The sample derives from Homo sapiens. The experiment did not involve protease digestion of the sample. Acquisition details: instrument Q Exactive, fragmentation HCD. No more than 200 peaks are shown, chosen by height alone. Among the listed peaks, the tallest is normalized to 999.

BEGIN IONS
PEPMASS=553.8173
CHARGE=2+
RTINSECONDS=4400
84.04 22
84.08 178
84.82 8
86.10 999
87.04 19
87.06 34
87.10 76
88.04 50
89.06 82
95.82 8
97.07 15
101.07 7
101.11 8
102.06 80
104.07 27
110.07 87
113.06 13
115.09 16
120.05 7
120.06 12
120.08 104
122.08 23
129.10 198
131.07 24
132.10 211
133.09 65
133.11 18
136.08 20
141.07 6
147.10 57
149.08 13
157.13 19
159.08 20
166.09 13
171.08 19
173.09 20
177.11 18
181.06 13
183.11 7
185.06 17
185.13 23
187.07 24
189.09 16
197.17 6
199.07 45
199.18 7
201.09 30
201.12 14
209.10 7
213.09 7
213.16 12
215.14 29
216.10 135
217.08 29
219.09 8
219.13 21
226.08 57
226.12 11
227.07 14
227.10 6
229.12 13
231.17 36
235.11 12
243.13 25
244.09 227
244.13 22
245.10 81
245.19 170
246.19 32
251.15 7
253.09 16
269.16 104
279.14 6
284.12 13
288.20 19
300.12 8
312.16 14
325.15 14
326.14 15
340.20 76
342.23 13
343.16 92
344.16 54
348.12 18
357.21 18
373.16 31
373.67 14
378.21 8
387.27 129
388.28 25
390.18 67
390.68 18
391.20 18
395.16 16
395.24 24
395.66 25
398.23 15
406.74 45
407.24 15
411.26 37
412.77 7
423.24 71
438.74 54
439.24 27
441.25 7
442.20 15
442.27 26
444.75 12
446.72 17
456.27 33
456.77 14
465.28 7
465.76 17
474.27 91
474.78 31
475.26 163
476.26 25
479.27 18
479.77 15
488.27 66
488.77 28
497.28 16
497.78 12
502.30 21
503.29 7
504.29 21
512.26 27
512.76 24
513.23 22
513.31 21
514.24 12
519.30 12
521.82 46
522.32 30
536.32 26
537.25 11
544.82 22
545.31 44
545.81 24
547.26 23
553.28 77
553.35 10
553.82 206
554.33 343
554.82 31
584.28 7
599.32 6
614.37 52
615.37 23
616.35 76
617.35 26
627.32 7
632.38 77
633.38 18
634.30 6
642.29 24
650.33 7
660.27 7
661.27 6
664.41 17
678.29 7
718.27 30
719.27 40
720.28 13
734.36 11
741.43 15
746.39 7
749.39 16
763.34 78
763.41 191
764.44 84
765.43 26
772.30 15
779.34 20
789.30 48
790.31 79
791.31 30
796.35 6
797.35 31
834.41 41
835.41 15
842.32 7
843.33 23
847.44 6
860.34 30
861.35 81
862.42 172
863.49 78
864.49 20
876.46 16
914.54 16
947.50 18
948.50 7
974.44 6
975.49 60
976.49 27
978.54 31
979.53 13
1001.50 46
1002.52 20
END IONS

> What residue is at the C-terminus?
L/I, leucine or isoleucine.

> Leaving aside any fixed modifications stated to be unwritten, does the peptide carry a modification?
Yes. Mods: oxidation on M7.

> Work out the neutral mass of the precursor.
Neutral mass: 1105.620 Da; formula: (m/z − 1.00728) × 2.

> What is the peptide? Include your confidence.
KDFKIPM[Oxidation]VL (99%)

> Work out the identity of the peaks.
86.10 -> immonium L/I | 132.10 -> y(1) | 553.82 -> parent++ | 84.08 -> immonium K-NH3 | 475.26 -> y(4) | 120.08 -> immonium F | 632.38 -> b(5) | 87.10 -> immonium L/I isotope | 488.27 -> b(8)++ | 438.74 -> b(7)++ | 344.16 -> int PM[Oxidation]V | 614.37 -> b(5)-H2O | 88.04 -> immonium D | 521.82 -> parent-CH4SO++ | 545.31 -> parent-NH3++ | 411.26 -> y(4)-CH4SO | 231.17 -> y(2) | 978.54 -> y(8) | 522.32 -> parent-CH4SO++ isotope | 488.77 -> b(8)++ isotope | 439.24 -> b(7)++ isotope | 476.26 -> y(4) isotope | 545.81 -> parent-NH3++ isotope | 615.37 -> b(5)-H2O isotope | 244.13 -> b(2) | 544.82 -> parent-H2O++ | 133.11 -> y(1) isotope | 479.27 -> b(8)-H2O++ | 391.20 -> b(3) | 876.46 -> b(7) | 914.54 -> y(8)-CH4SO | 479.77 -> b(8)-H2O++ isotope | 979.53 -> y(8) isotope | 213.16 -> y(2)-H2O | 226.12 -> b(2)-H2O | 101.11 -> a(1) | 378.21 -> y(3) | 227.10 -> b(2)-NH3

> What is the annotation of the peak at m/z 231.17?
The signal at m/z 231.17 corresponds to y(2), namely the last 2 residues (VL), charge 1+.

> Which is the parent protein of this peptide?
Exocyst complex component 5 (EXOC5, O00471), residues 643 to 651.